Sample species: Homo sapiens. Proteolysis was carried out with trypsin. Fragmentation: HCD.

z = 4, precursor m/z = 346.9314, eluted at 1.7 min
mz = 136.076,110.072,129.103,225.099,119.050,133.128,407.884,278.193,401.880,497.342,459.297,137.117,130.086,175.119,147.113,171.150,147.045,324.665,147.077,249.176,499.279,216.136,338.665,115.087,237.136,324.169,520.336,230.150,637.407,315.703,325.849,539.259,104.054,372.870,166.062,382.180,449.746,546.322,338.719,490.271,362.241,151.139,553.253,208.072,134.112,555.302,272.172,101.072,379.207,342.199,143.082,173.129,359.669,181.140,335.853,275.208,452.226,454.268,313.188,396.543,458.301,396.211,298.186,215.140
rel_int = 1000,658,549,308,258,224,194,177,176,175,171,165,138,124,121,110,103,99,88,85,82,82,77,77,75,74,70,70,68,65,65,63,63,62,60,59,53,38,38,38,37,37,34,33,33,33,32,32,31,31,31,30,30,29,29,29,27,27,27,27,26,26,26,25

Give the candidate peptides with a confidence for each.
YSHVSQHSPSKK
Assignment confidence: 99%

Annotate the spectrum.
101.072 (Imm-Q), 110.072 (Imm-H), 129.103 (y1-H2O), 130.086 (y1-NH3), 136.076 (Imm-Y), 147.113 (y1), 230.150 (y4++), 275.208 (y2), 313.188 (int. PSK), 324.169 (int. SHV), 342.199 (y6++), 362.241 (y3), 407.884 (y11+++), 449.746 (y8++), 452.226 (int. HVSQ), 459.297 (y4), 490.271 (y9-H2O++), 499.279 (y9++), 546.322 (y5)

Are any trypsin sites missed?
The peptide has 1, after K11.